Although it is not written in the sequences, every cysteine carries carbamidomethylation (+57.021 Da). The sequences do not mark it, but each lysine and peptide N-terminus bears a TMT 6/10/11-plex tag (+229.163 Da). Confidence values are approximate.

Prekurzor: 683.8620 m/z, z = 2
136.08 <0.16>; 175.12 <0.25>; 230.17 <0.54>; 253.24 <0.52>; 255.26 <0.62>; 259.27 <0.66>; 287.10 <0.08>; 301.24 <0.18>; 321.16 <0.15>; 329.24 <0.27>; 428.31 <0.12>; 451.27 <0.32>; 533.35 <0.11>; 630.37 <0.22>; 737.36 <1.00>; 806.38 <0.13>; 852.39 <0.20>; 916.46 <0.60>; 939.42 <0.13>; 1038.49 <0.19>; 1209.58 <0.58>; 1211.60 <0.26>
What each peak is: 136.08 [imm Y], 175.12 [y_1], 230.17 [tag ion], 287.10 [internal N(deam)GGG], 301.24 [a_1], 321.16 [y_2-NH3], 329.24 [b_1], 428.31 [b_2], 451.27 [y_3], 630.37 [b_4], 737.36 [y_7], 852.39 [y_8], 916.46 [b_8], 939.42 [y_9], 1038.49 [y_10]
Candidate: VVSN(deam)GGGDIYR 99%
Theoretical neutral mass: 1365.7091 Da
Explained intensity: 61%
Backbone bonds with an ion: 6 of 10
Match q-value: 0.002
Protein match: Hemicentin (MGAL_10B052986, A0A8B6GHQ6)
Protein positions: 4040-4050
Taxon: Mytilus galloprovincialis
Order taken from the database: G5-D8, I9-Y10

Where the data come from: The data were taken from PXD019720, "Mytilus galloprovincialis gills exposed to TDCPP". Source organism: Mytilus galloprovincialis. The sample: run type: fraction series; material: gills; mixed conditions: control, solvent control (acetone) and TDCPP 10 µg/L at 7 and 28 days; extract: high pH reversed-phase peptide fraction; fraction: fraction 3. Protease for the digest: trypsin. Analysis was carried out on LTQ Orbitrap Elite.